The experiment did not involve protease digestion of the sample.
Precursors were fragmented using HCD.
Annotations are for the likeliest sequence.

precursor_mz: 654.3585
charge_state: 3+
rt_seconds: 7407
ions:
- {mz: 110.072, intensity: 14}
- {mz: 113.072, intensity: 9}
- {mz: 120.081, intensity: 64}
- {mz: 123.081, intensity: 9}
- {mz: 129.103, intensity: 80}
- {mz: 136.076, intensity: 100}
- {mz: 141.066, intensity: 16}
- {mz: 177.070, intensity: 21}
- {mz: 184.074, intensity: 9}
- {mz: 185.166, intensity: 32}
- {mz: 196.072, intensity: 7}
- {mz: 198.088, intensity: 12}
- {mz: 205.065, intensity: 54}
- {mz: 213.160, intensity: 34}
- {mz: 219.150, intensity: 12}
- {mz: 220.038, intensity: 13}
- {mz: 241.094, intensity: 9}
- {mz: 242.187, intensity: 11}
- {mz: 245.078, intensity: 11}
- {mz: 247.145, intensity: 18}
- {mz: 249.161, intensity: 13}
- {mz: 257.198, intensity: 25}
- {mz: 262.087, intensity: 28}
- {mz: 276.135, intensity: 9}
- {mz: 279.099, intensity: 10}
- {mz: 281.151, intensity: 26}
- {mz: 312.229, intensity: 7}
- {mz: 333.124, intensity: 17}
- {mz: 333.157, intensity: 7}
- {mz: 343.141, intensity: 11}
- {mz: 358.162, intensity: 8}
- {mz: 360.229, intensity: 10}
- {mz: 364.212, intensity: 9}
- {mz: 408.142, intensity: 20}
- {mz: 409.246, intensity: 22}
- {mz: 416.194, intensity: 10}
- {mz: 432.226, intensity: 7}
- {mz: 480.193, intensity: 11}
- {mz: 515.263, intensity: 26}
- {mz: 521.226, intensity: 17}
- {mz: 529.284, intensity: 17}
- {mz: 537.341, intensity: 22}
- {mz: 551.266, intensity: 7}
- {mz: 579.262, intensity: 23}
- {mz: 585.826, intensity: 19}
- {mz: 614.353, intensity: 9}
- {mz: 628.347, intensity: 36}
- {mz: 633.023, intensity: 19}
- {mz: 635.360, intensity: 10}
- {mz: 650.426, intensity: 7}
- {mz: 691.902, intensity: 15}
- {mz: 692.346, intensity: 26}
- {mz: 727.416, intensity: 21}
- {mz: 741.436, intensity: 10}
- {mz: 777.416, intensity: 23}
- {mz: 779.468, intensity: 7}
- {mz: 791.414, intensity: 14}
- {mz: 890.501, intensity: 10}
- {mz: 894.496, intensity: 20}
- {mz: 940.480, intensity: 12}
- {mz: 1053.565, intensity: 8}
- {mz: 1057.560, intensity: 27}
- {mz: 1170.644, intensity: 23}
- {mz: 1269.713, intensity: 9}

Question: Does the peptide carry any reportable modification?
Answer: Yes. What should be reported: oxidation on M1.

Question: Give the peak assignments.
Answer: 281.151 (y2 +YV) | 409.246 (y3 +K) | 537.341 (y4 +K) | 650.426 (y5 +I) | 779.468 (y6 +E) | 894.496 (y7 +D) | 1057.560 (y8 +Y) | 529.284 (y8 2+) | 1170.644 (y9 +L) | 585.826 (y9 2+) | 1269.713 (y10 +V) | 635.360 (y10 2+) | 691.902 (y11 2+ +L) | 741.436 (y12 2+ +V) | 205.065 (b2 +M(+15.99)G) | 262.087 (b3 +G) | 333.124 (b4 +A) | 480.193 (b5 +F) | 579.262 (b6 +V) | 692.346 (b7 +L) | 791.414 (b8 +V) | 141.066 (b2-CH4SO) | 198.088 (b3-CH4SO) | 416.194 (b5-CH4SO) | 515.263 (b6-CH4SO) | 628.347 (b7-CH4SO) | 727.416 (b8-CH4SO) | 177.070 (a2) | 551.266 (a6) | 633.023 (parent-CH4SO 3+) | 185.166 (int(VL-CO)) | 213.160 (int(VL)) | 219.150 (int(FV-CO)) | 242.187 (int(IK)) | 245.078 (int(DE)) | 247.145 (int(FV)) | 257.198 (int(KK)) | 276.135 (int(GAF)) | 279.099 (int(YD)) | 312.229 (int(VLV)) | 333.157 (int(GGAF)) | 358.162 (int(DEI)) | 360.229 (int(FVL)) | 408.142 (int(YDE)) | 521.226 (int(LYDE)) | 120.081 (imm. F) | 136.076 (imm. Y)

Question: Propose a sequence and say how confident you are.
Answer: M(+15.99)GGAFVLVLYDEIKKYV - very strong

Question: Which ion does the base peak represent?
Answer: m/z: 136.076 | Ion: imm. Y | Description: the immonium ion of tyrosine

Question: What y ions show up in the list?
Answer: y2, y3, y4, y5, y6, y7, y8, y9, y10, y11 and y12.

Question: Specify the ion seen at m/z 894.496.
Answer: m/z 894.496 is y7: the last 7 residues (DEIKKYV), charge 1+.

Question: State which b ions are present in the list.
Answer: b2, b3, b4, b5, b6, b7 and b8.